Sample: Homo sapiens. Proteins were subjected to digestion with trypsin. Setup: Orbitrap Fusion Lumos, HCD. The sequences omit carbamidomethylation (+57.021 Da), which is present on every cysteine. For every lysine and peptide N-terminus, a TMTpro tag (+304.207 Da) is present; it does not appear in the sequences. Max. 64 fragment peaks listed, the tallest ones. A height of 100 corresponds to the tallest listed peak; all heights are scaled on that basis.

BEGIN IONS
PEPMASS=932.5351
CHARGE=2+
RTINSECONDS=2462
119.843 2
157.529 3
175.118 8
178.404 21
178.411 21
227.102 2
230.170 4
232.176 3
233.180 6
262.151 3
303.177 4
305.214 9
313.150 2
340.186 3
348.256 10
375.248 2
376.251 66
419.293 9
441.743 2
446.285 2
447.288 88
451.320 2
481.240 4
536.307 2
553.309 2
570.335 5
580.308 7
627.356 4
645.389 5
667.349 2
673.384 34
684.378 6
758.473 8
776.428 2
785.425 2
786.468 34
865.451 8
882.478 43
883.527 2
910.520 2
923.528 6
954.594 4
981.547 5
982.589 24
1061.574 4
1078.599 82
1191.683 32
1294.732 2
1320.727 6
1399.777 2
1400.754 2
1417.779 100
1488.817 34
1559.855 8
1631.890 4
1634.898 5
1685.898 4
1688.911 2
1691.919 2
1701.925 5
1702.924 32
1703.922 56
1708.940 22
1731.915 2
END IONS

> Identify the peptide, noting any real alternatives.
AAPELPVPTGGPAVGAR
Conf.: 0.99
Lower-ranked matches: n/a

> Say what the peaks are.
175.118 y1, 227.102 PE internal, 303.177 y3, 305.214 tag ion, 313.150 PTGG internal, 340.186 PEL internal, 348.256 a1, 376.251 b1, 419.293 a2, 441.743 y10^2+, 447.288 b2, 481.240 PTGGPA internal, 536.307 PELPV internal, 553.309 y6-NH3, 570.335 y6, 627.356 y7, 645.389 a4, 667.349 y8-NH3, 673.384 b4, 684.378 y8, 758.473 a5, 785.425 y9, 786.468 b5, 865.451 y10-NH3, 882.478 y10, 883.527 b6, 923.528 p-H2O^2+, 954.594 a7, 981.547 y11, 982.589 b7, 1061.574 y12-NH3, 1078.599 y12, 1191.683 y13, 1294.732 b11, 1320.727 y14, 1399.777 y15-H2O, 1400.754 y15-NH3, 1417.779 y15, 1488.817 y16

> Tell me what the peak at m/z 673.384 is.
At m/z 673.384: b4, corresponding to the first 4 residues (AAPE), charge 1+.

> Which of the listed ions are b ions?
b1, b2, b4, b5, b6, b7 and b11.

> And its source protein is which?
V-type proton ATPase subunit B, brain isoform (ATP6V1B2, P21281), residues 13 to 29.

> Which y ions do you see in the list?
y1, y3, y6, y7, y8, y9, y10, y11, y12, y13, y14, y15 and y16.